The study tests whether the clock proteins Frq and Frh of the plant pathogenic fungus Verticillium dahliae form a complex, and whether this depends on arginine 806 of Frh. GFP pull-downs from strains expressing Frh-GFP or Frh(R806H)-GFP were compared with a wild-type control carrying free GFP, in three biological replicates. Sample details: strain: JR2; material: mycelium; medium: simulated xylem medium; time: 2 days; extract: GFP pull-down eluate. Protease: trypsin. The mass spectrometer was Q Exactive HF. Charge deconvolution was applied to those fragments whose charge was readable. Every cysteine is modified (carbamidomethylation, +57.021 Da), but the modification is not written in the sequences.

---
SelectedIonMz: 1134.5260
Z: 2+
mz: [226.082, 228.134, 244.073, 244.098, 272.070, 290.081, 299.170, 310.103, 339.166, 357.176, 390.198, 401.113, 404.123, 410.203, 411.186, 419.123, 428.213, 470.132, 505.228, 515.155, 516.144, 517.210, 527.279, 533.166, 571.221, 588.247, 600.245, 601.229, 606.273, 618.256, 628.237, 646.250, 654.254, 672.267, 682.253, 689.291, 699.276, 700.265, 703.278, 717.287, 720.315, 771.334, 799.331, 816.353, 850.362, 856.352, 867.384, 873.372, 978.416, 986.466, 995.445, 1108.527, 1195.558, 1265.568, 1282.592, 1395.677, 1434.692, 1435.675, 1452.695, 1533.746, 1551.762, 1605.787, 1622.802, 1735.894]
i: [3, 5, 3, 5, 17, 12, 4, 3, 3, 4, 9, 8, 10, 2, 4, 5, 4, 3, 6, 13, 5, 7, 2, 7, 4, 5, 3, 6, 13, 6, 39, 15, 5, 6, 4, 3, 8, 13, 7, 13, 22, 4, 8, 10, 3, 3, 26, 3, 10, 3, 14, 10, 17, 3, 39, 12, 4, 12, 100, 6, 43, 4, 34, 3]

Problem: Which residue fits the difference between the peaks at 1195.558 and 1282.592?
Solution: Spacing 87.034 -> serine (S), residue mass 87.032.

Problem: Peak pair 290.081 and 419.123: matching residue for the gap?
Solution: Gap: 129.042 | Match: glutamate (E) | Residue mass: 129.043

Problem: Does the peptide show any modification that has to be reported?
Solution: No, none.

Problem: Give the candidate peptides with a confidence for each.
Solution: ECENLAVGLSSLQFNTDNEK (0.99)

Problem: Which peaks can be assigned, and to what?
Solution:
ion	m/z
internal-NL	228.134
b2-H2O	272.070
b2	290.081
internal-NLA	299.170
internal-ENL-H2O	339.166
internal-ENL	357.176
y3	390.198
b3-H2O	401.113
internal-CEN	404.123
b3	419.123
internal-ENLA	428.213
y4	505.228
b4-H2O	515.155
b4-NH3	516.144
internal-CENL	517.210
b4	533.166
y5	606.273
a5	618.256
b5-H2O	628.237
b5	646.250
a6	689.291
b6-H2O	699.276
b6-NH3	700.265
b6	717.287
y6	720.315
b7-NH3	799.331
b7	816.353
y7-NH3	850.362
b8-NH3	856.352
y7	867.384
b8	873.372
y8-NH3	978.416
b9	986.466
y8	995.445
y9	1108.527
y10	1195.558
y11-NH3	1265.568
y11	1282.592
y12	1395.677
y13-H2O	1434.692
y13-NH3	1435.675
y13	1452.695
y14-H2O	1533.746
y14	1551.762
y15-NH3	1605.787
y15	1622.802
y16	1735.894